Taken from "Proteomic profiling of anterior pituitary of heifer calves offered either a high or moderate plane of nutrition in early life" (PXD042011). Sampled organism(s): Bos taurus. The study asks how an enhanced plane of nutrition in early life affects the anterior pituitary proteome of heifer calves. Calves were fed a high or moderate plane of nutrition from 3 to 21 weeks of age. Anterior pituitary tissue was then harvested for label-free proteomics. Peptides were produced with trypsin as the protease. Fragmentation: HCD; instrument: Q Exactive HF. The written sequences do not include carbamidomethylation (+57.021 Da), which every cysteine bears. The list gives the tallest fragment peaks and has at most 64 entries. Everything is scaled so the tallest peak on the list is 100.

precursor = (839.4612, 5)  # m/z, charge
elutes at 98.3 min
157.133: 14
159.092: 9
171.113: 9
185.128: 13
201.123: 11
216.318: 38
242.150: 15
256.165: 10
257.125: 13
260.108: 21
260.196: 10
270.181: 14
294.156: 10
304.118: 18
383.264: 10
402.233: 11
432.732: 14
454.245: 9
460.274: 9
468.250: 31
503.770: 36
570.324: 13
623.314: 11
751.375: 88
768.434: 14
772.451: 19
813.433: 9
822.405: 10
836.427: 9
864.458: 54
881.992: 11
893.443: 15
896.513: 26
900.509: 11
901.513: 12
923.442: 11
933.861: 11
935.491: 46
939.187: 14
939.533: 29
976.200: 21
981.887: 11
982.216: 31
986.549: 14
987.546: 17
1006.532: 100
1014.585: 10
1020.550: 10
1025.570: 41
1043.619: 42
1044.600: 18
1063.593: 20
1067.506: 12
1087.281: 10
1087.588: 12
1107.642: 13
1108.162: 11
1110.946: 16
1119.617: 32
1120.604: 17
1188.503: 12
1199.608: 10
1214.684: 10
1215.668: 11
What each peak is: 768.434 = y14++, 881.992 = y16++ +QV, 1043.619 = y19++ +PIL, 896.513 = y25+++, 939.187 = y26+++ +Q, 981.887 = y27+++ +Q, 1025.570 = y28+++ +M, 294.156 = b3 +VGH, 623.314 = b6 +LSE, 751.375 = b8 +GA, 864.458 = b9 +I, 432.732 = b9++, 935.491 = b10 +A, 468.250 = b10++, 1006.532 = b11 +A, 503.770 = b11++, 1119.617 = b12 +I, 157.133 = int(AI-CO), 185.128 = int(AI), 201.123 = int(LS), 242.150 = int(LQ), 256.165 = int(AIA), 257.125 = int(QQ), 260.108 = int(MQ), 982.216 = y27+++ 13C
Suggested sequence: VGHLSEGAIAAIMQQGDTSIKPILQVINIRPITTGNSPPR (very likely, 90%)
Modifications: none
Cleavages seen: 13 of 39
Taxon: Bos taurus
Precursor neutral mass: 4192.270 Da
Order not shown by the fragments: V1-H3, L4-E6, G7-A8, G16-K21, P22-L24, Q25-V26, I27-R40
Probably mixed in: LEGDSTDLNDQIAELQAQIAELK, charge 3, m/z 838.76; its peaks: 260.196 = y2, 460.274 = y4, 772.451 = y7, 900.509 = y8, 1188.503 = b11